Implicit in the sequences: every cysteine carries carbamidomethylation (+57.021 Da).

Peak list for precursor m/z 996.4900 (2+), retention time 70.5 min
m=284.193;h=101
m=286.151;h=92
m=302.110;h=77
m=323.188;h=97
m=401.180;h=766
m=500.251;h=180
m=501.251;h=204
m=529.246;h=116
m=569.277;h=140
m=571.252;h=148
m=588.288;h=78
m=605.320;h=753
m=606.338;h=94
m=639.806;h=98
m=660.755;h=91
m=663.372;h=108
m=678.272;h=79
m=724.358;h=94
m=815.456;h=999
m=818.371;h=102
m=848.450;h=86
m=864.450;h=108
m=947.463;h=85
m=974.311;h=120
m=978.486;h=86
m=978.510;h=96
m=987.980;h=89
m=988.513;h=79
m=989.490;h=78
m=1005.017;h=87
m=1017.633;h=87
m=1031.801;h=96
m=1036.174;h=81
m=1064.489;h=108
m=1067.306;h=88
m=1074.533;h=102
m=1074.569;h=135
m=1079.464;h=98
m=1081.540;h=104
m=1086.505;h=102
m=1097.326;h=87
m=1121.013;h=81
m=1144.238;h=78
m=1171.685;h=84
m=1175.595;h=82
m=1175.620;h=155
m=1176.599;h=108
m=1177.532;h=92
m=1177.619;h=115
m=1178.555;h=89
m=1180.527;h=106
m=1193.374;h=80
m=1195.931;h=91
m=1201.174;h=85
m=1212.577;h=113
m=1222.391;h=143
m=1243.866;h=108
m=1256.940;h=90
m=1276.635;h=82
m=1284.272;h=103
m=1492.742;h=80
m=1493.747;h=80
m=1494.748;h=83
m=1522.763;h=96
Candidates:
  VWDVSTETCVPLPWFR [0.90]
Calculated monoisotopic mass: 1990.9611 Da; Mass error: +2.2 ppm; Share of listed intensity explained: 43%; Cleavages seen: 7 of 15; Source protein: Aladin (AAAS, Q9NRG9); Residues: 271-286; Protein's organism: Homo sapiens; Measured neutral mass: 1990.965 Da; Residues the ladder does not order: V1-W2, S5-E7, C9-V10, P11-L12, P13-R16
Peaks accounted for: 815.46 = y6, 401.18 = b3, 605.32 = y4, 500.25 = b4, 569.28 = b5-H2O, 1074.57 = y8, 1176.60 = y9 13C, 286.15 = b2, 1177.53 = b10, 987.98 = precursor-NH3^2, 1494.75 = y12 13C2, 1175.60 = y9, 1492.74 = y12, 1493.75 = y12 13C, 588.29 = y4-NH3

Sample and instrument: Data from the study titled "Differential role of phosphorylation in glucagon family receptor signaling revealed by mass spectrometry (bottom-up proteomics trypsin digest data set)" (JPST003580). Species: Homo sapiens. The sample: strain: FreeStyle 293-F; material: cells; treatment: biotinylated GCGR antagonist; dose: 1 µM; time: 10 min. The protease used was trypsin.